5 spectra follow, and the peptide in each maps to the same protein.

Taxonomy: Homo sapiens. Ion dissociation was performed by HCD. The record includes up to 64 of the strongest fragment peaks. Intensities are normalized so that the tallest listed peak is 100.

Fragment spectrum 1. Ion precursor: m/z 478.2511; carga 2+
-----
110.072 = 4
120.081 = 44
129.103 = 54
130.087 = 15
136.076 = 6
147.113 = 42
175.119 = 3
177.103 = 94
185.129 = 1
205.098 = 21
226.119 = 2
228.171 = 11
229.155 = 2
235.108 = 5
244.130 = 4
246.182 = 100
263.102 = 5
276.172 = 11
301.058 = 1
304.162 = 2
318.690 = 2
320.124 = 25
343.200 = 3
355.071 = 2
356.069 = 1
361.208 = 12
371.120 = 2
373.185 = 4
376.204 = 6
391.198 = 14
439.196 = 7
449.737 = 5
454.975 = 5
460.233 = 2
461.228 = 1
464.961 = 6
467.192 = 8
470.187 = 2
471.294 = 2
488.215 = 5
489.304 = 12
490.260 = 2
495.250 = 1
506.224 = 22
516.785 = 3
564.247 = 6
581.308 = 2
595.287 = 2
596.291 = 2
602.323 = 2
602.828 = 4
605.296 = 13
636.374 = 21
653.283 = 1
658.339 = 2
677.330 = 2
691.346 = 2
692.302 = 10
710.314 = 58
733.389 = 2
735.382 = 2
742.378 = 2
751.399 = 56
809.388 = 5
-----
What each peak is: 147.11 is y1 | 246.18 is y2 | 361.21 is y3 | 489.30 is y4 | 636.37 is y5 | 318.69 is y5²⁺ | 751.40 is y6 | 376.20 is y6²⁺ | 449.74 is y7²⁺ | 205.10 is b2 | 320.12 is b3 | 467.19 is b4 | 595.29 is b5 | 710.31 is b6 | 809.39 is b7 | 129.10 is y1-H2O | 130.09 is y1-NH3 | 228.17 is y2-H2O | 229.16 is y2-NH3 | 343.20 is y3-H2O | 471.29 is y4-H2O | 733.39 is y6-H2O | 692.30 is b6-H2O | 177.10 is a2 | 439.20 is a4 | 235.11 is internal-FD-CO | 244.13 is internal-KD | 263.10 is internal-FD | 276.17 is internal-FK | 391.20 is internal-DFK | 506.22 is internal-DFKD | 120.08 is imm F
Peptide matches:
* GFDFKDVK | 0.99

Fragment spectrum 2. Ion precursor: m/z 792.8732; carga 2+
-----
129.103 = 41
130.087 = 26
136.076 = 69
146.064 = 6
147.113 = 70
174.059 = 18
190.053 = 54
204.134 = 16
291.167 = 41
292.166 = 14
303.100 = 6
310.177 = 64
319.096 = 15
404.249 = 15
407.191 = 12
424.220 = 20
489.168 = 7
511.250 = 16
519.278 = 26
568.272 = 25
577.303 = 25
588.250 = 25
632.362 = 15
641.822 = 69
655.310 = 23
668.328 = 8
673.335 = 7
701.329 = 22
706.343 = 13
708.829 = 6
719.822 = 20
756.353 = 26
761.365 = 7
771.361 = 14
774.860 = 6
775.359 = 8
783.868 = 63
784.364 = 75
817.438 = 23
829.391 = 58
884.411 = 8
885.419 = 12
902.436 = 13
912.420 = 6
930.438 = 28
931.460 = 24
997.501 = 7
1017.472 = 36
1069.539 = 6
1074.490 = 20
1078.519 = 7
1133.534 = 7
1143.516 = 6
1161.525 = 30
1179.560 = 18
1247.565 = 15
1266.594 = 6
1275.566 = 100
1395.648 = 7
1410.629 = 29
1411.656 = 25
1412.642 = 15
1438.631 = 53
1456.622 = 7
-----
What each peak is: 147.11 is y1 | 310.18 is y2 | 424.22 is y3 | 511.25 is y4 | 568.27 is y5 | 655.31 is y6 | 756.35 is y7 | 884.41 is y8 | 997.50 is y9 | 577.30 is y10²⁺ | 641.82 is y11²⁺ | 706.34 is y12²⁺ | 174.06 is b1 | 303.10 is b2 | 588.25 is b4 | 701.33 is b5 | 829.39 is b6 | 930.44 is b7 | 1017.47 is b8 | 1074.49 is b9 | 1161.53 is b10 | 1275.57 is b11 | 1438.63 is b12 | 719.82 is b12²⁺ | 129.10 is y1-H2O | 130.09 is y1-NH3 | 292.17 is y2-H2O | 407.19 is y3-NH3 | 912.42 is b7-H2O | 1143.52 is b10-H2O | 146.06 is a1 | 673.34 is a5 | 902.44 is a7 | 1133.53 is a10 | 1247.57 is a11 | 1410.63 is a12 | 783.87 is precursor-H2O²⁺ | 784.36 is precursor-NH3²⁺ | 136.08 is imm Y
Peptide matches:
* (+42.01)-MEERIQTSGSNYK | 0.99

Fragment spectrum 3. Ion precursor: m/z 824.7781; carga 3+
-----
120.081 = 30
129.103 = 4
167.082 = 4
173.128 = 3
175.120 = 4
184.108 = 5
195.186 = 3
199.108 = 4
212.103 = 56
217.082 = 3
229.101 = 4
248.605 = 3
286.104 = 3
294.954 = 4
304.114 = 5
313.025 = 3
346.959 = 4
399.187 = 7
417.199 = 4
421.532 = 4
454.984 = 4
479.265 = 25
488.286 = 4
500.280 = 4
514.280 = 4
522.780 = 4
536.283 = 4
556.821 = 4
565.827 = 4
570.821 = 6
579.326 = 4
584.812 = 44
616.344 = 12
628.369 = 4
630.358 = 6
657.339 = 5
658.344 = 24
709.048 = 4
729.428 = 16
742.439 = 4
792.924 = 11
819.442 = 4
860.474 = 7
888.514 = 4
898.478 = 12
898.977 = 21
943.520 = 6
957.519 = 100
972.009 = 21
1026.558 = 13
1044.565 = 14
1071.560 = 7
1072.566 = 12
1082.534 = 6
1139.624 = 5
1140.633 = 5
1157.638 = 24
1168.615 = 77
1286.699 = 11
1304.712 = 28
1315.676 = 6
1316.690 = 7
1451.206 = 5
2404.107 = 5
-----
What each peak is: 175.12 is y1 | 488.29 is y4 | 616.34 is y5 | 729.43 is y6 | 860.47 is y7 | 957.52 is y8 | 479.27 is y8²⁺ | 1071.56 is y9 | 536.28 is y9²⁺ | 1168.62 is y10 | 584.81 is y10²⁺ | 1315.68 is y11 | 658.34 is y11²⁺ | 628.37 is b5 | 943.52 is b8 | 1044.57 is b9 | 522.78 is b9²⁺ | 1157.64 is b10 | 579.33 is b10²⁺ | 1304.71 is b11 | 1026.56 is b9-H2O | 514.28 is b9-NH3²⁺ | 1139.62 is b10-H2O | 1140.63 is b10-NH3 | 570.82 is b10-NH3²⁺ | 1286.70 is b11-H2O | 184.11 is internal-PN-CO | 212.10 is internal-PN | 217.08 is internal-DT | 229.10 is internal-PM | 286.10 is internal-SDT-H2O | 304.11 is internal-SDT | 417.20 is internal-ISDT | 120.08 is imm F | 1316.69 is y11 M+1
Peptide matches:
* (+42.01)-SLTKRISDTIFPNPMLQEAIR | 0.90

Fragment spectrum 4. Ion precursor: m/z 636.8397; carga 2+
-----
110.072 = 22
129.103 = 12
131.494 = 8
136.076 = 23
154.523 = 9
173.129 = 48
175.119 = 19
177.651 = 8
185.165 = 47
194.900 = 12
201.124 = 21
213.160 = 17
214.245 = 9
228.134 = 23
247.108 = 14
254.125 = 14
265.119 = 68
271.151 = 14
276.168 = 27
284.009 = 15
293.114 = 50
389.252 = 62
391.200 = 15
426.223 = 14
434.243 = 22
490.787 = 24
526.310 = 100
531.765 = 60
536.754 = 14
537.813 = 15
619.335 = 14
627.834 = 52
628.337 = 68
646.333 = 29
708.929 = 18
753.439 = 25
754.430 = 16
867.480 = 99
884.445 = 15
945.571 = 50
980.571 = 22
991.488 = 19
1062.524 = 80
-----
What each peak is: 175.12 is y1 | 276.17 is y2 | 389.25 is y3 | 526.31 is y4 | 753.44 is y6 | 867.48 is y7 | 434.24 is y7²⁺ | 980.57 is y8 | 490.79 is y8²⁺ | 293.11 is b2 | 265.12 is a2 | 627.83 is precursor-H2O²⁺ | 228.13 is internal-IN | 391.20 is internal-YIN | 110.07 is imm H | 136.08 is imm Y | 628.34 is precursor-H2O²⁺ M+1
Peptide matches:
* EYINNIHLTR | 0.99

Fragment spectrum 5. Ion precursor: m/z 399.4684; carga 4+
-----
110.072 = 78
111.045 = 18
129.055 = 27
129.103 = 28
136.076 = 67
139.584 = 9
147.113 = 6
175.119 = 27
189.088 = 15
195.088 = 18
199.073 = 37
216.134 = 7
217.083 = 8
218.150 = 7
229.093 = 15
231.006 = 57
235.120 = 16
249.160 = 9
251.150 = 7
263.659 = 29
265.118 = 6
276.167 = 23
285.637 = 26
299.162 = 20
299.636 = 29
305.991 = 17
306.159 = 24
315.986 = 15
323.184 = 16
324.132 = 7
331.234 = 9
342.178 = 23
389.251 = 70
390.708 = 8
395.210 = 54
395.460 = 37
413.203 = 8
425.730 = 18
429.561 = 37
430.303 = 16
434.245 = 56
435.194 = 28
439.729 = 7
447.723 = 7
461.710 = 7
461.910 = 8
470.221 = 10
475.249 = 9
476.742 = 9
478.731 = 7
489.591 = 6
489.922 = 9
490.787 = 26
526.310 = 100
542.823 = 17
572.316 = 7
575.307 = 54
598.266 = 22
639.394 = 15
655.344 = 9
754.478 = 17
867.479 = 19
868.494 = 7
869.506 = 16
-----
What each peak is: 175.12 is y1 | 276.17 is y2 | 389.25 is y3 | 526.31 is y4 | 263.66 is y4²⁺ | 639.39 is y5 | 867.48 is y7 | 434.25 is y7²⁺ | 490.79 is y8²⁺ | 572.32 is y9²⁺ | 489.59 is y12³⁺ | 323.18 is b3 | 478.73 is b8²⁺ | 425.73 is y7-NH3²⁺ | 306.16 is b3-NH3 | 435.19 is b4-NH3 | 598.27 is b5-NH3 | 299.64 is b5-NH3²⁺ | 413.20 is b7-NH3²⁺ | 470.22 is b8-NH3²⁺ | 395.21 is precursor-NH3⁴⁺ | 195.09 is internal-GH | 229.09 is internal-NN | 251.15 is internal-IH | 324.13 is internal-GHE | 342.18 is internal-INN | 110.07 is imm H | 136.08 is imm Y | 395.46 is precursor-NH3⁴⁺ M+1 | 489.92 is y12³⁺ M+1
Peptide matches:
* KGHEYINNIHLTR | 0.99

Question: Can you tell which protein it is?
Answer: Baculoviral IAP repeat-containing protein 8 (BIRC8, Q96P09).

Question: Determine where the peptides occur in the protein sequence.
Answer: KGHEYINNIHLTR (73-85), EYINNIHLTR (76-85), SLTKRISDTIFPNPMLQEAIR (100-120), GFDFKDVK (122-129), MEERIQTSGSNYK (132-144).

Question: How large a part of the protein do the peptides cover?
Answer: In residues: 55 of 236, or 23%.